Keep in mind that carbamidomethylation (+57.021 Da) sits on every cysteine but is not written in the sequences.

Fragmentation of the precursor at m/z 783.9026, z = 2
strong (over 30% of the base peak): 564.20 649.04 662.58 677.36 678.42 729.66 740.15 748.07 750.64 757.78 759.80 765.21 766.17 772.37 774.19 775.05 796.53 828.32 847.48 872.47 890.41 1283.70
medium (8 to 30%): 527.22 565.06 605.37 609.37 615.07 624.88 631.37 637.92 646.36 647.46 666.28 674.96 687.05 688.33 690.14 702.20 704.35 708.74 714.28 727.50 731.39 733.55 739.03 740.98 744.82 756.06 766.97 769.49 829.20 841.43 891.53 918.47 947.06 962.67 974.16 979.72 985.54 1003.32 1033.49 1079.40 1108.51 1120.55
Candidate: IGIYSDAGILTCQR 99%
Modifications: only the fixed ones
Mass error: +2.2 ppm
Intensity explained: 25%
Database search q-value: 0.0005
Precursor neutral mass: 1565.791 Da
Order taken from the database: G2-I3, G8-I9, T11-R14
Identified fragments:
564.20	y(4)+
631.37	b(6)-H2O+
677.36	y(5)+
678.42	y(5)+ isotope
727.50	y(13)++
847.48	y(7)+
872.47	b(9)-H2O+
890.41	b(9)+
891.53	b(9)+ isotope
918.47	y(8)+
985.54	b(10)-H2O+
1033.49	y(9)+
1120.55	y(10)+
1283.70	y(11)+

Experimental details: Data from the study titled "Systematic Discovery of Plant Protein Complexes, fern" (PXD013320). The sample was taken from Ceratopteris richardii. Experimental condition: run type: fraction series; material: frond extract; extract: native extract, size exclusion chromatography. Proteolytic enzyme: trypsin. Instrument of acquisition: Orbitrap Fusion. Fragments were measured at unit resolution, so match them within 0.5 m/z.